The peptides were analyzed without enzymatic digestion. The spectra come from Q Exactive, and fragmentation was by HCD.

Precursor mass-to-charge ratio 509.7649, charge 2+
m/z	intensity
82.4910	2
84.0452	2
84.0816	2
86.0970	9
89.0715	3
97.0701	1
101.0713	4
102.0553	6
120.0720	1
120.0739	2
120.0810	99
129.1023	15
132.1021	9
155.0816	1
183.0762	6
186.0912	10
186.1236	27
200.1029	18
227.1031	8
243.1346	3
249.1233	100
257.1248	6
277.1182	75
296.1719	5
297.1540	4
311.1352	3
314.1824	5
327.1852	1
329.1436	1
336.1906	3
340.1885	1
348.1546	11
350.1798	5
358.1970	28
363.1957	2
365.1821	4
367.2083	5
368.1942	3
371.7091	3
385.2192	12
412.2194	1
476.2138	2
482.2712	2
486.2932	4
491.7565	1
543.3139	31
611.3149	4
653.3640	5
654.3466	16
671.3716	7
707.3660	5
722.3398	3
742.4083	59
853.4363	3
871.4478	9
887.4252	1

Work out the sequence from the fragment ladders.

Precursor neutral mass is 1017.515 Da (m/z 509.7649, charge state 2+).

In the y series, reading runs from the C-terminus and begins at water plus a proton (19.018):
y1 132.1021: +113.0843 = L/I
y3 358.1970: +226.0949 = a gap that could be E + P
y4 486.2932: +128.0962 = K
y5 543.3139: +57.0207 = G
y6 671.3716: +128.0577 = Q
y7 742.4083: +71.0367 = A
y8 871.4478: +129.0395 = E
Remaining mass between the last y ion and MH+: 147.07 = F

The b-ion series, read from the N-terminus, with a start of 1.007 (one proton):
b2 277.1182: +276.1109 = a gap that could be E + F
b3 348.1546: +71.0364 = A
b4 476.2138: +128.0592 = Q
b? 887.4252: +411.2114 = an unresolved gap
From the last b ion to the whole peptide (MH+, less water): 113.09 = L/I

So far the sequence reads FEAQGK<226.0949>L, with masses in place of the unread parts. L is written for L/I.

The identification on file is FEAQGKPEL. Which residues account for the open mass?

- PE: calculated 226.095, observed 226.0949
The whole peptide comes to 1017.513 Da, against 1017.515 measured.

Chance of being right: 99%
Assignments: 132.1021 (y1); 358.1970 (y3); 486.2932 (y4); 543.3139 (y5); 671.3716 (y6); 336.1906 (y6^2); 742.4083 (y7); 371.7091 (y7^2); 871.4478 (y8); 277.1182 (b2); 348.1546 (b3); 476.2138 (b4); 887.4252 (b8); 243.1346 (y2-H2O); 340.1885 (y3-H2O); 653.3640 (y6-H2O); 654.3466 (y6-NH3); 327.1852 (y6-H2O^2); 363.1957 (y7-NH3^2); 853.4363 (y8-H2O); 249.1233 (a2); 186.1236 (GK internal); 200.1029 (AQ internal); 227.1031 (PE internal); 257.1248 (AQG internal); 311.1352 (EAQ-H2O internal); 314.1824 (QGK internal); 329.1436 (EAQ internal); 385.2192 (AQGK internal); 412.2194 (GKPE internal); 84.0452 (immonium E-H2O); 84.0816 (immonium K-NH3); 86.0970 (immonium L/I); 101.0713 (immonium Q); 102.0553 (immonium E); 120.0810 (immonium F)